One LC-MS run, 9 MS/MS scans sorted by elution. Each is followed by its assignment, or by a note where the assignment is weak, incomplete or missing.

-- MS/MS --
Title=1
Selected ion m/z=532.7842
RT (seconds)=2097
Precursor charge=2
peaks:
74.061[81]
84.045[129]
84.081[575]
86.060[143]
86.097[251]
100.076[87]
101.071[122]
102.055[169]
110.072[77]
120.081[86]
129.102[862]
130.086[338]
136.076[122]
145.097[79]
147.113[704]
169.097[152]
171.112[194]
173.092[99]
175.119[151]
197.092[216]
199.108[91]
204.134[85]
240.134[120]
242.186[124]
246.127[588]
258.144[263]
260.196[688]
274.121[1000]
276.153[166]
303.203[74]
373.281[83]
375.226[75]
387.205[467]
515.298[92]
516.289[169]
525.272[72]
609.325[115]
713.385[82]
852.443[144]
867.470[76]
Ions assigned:
74.061	imm T
84.045	imm E-H2O
84.081	imm K-NH3
102.055	imm E
120.081	imm F
129.102	y1-H2O
130.086	y1-NH3
147.113	y1
171.112	a2
199.108	b2
258.144	y2-H2O
276.153	y2
375.226	y3
525.272	b5-H2O
Peptide: [Delta:H(2)C(2)]-ATDKTFVEK
Probability correct: 80%
Runners-up: another sequence or form (confidence 20%)

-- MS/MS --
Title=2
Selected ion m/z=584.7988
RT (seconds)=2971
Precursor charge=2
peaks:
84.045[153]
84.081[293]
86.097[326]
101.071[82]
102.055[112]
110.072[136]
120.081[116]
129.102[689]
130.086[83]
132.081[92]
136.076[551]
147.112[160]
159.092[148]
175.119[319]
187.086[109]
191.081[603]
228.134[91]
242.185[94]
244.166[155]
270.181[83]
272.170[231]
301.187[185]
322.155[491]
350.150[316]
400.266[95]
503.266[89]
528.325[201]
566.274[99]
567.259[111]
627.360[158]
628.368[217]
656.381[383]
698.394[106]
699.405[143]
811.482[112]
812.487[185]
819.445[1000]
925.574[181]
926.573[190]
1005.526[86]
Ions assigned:
84.045	imm Q-NH3
84.081	imm K-NH3
101.071	imm Q
136.076	imm Y
159.092	imm W
175.119	y1
272.170	y2
322.155	a2
350.150	b2
400.266	y3
503.266	y7²⁺
528.325	y4
656.381	y5
819.445	y6
1005.526	y7
Peptide: YWYQQKPR
Probability correct: 99%
Bonds covered: 7 of 7
Protein match: Immunoglobulin kappa variable 4-68 (Igkv4-68, A0A0B4J1I7)
Protein positions: 55-62
Stretches of unproven order: none

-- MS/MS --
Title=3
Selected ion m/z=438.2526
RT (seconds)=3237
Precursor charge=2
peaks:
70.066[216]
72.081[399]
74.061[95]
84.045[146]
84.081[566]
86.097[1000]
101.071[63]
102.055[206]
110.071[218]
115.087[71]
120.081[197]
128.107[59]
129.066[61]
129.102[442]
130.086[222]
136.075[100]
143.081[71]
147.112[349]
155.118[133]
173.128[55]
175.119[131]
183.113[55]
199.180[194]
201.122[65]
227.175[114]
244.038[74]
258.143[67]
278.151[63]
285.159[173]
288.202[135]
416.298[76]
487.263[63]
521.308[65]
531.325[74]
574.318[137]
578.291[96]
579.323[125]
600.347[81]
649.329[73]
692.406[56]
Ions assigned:
84.045	imm E-H2O
84.081	imm K-NH3
86.097	imm L/I
102.055	imm E
120.081	imm F
129.102	y1-H2O
130.086	y1-NH3
147.112	y1
258.143	y2-H2O
285.159	b2-NH3
487.263	b4
574.318	y5
600.347	b5
Peptide: [Delta:H(2)C(2)]-FKANLEK
Probability correct: 80%
Runners-up: another sequence or form (confidence 20%)

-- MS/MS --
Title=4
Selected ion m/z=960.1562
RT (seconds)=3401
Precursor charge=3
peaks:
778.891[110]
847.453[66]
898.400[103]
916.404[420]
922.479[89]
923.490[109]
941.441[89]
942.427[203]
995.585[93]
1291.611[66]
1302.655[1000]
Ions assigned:
778.891	b14-NH3²⁺
1302.655	y12
Peptide: DRTDLHTHVNSIALRGC[Carbamidomethyl]EVAPGFGPR with an M+3 precursor
Probability correct: 60%
Runners-up: another sequence or form (confidence 40%)

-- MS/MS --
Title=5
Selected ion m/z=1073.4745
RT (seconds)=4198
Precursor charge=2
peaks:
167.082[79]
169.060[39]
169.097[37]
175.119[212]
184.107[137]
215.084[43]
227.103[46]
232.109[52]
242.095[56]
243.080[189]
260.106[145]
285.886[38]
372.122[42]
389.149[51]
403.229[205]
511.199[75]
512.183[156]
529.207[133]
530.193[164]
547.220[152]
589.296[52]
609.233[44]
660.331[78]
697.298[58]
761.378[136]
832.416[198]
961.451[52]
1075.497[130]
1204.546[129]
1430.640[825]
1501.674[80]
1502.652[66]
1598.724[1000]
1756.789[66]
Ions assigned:
169.097	int(PA)
175.119	y1
227.103	int(PE)
232.109	a2
242.095	b2-H2O
243.080	b2-NH3
260.106	b2
372.122	b3-NH3
389.149	b3
403.229	y3
529.207	b5-H2O
530.193	b5-NH3
547.220	b5
589.296	y5
660.331	y6
697.298	b7-H2O
761.378	y7
832.416	y8
961.451	y9
1075.497	y10
1204.546	y11
1430.640	y13
1501.674	y14
1598.724	y15
1756.789	y17
Peptide: QMEGTPAPEENEATAADIDR with an M+1 precursor
Probability correct: 99%
Bonds covered: 14 of 19
Protein match: Capping protein-inhibiting regulator of actin dynamics (Cracd, Q5PR69)
Protein positions: 578-597
Stretches of unproven order: Q1-M2, G4-T5, P8-E9, A16-D17, I18-D19

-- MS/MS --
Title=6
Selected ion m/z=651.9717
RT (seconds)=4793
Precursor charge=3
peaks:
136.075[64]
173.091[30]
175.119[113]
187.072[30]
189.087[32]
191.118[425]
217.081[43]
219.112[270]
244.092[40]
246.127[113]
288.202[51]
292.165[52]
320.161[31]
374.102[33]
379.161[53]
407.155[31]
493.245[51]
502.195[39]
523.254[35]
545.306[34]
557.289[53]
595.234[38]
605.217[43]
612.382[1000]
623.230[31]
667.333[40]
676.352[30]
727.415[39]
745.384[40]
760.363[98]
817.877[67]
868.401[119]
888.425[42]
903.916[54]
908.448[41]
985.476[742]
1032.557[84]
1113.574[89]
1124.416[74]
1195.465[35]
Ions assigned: none
Peptide: not identified

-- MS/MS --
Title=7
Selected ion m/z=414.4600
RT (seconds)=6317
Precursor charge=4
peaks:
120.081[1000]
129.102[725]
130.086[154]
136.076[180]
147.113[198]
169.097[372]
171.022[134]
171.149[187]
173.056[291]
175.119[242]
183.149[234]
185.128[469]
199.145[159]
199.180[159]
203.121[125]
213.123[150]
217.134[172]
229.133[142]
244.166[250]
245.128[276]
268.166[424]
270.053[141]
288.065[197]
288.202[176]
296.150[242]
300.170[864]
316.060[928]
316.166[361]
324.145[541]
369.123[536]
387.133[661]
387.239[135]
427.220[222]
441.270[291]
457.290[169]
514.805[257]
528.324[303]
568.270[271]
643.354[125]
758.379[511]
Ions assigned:
120.081	imm F
129.102	y1-H2O
130.086	y1-NH3
147.113	y1
244.166	y2
296.150	a2
324.145	b2
457.290	y4
528.324	y5
568.270	b4
643.354	y6
758.379	y7
Peptide: HWPFMVVN[Deamidated]DAGRPK
Probability correct: 40%
Runners-up: another sequence or form (confidence 60%)

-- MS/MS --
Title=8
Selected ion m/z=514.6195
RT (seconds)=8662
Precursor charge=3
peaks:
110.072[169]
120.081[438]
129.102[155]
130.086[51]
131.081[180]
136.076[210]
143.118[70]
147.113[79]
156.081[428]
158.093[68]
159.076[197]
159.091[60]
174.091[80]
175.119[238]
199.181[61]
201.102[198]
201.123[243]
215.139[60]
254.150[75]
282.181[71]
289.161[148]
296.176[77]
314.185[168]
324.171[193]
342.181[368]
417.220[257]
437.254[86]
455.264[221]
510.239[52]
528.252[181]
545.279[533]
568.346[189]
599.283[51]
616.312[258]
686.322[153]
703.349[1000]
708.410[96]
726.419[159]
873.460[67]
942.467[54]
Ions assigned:
131.081	int(TG-CO)
158.093	y1-NH3
159.076	int(TG)
159.091	imm W
175.119	y1
201.102	a1
201.123	int(IS)
215.139	int(LT)
289.161	y2
314.185	a2
324.171	b2-H2O
342.181	b2
417.220	y3
437.254	b3-H2O
455.264	b3
528.252	y4-NH3
545.279	y4
568.346	b4
599.283	y5-NH3
616.312	y5
686.322	y6-NH3
703.349	y6
708.410	b6-H2O
726.419	b6
873.460	y8
Peptide: [Acetyl]-WLLLTGISAQQNR
Probability correct: 90%
Bonds covered: 11 of 12
Stretches of unproven order: W1-L2

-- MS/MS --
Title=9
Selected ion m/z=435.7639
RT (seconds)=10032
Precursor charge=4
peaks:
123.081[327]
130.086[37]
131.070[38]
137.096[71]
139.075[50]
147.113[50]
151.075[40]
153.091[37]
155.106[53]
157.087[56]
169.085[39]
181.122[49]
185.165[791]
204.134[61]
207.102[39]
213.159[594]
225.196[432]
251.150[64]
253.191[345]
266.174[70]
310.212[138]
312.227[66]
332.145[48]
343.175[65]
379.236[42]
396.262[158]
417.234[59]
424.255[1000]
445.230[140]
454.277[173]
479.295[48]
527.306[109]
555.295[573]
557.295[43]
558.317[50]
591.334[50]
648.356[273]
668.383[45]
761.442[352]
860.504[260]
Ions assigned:
130.086	y1-NH3
147.113	y1
185.165	int(IV-CO)
204.134	y2
213.159	int(IV)
225.196	a2
251.150	int(HL)
253.191	b2
310.212	b3
312.227	int(VIV)
332.145	int(GHH)
396.262	a4
424.255	b4
445.230	int(LGHH)
454.277	y4
555.295	b5
591.334	y5
648.356	y6
668.383	b6
761.442	y7
860.504	y8
Peptide: [Delta:H(2)C(2)]-LLGNMIVIVLGHHLGK
Probability correct: 90%
Bonds covered: 12 of 15
Stretches of unproven order: L1-L2, V7-I8, H13-L14

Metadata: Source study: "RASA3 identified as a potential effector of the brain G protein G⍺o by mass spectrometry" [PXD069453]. In terms of species, the sample is from Mus musculus. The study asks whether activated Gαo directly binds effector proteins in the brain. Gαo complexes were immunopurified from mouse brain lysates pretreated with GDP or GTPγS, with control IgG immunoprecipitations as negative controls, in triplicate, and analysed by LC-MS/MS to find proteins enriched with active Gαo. Sample conditions: material: whole brain lysate immunoprecipitate; treatment: control IgG IP; extract: gel plug in-gel tryptic digest. Digestion was done with trypsin. Note that the instrument was Q Exactive Plus.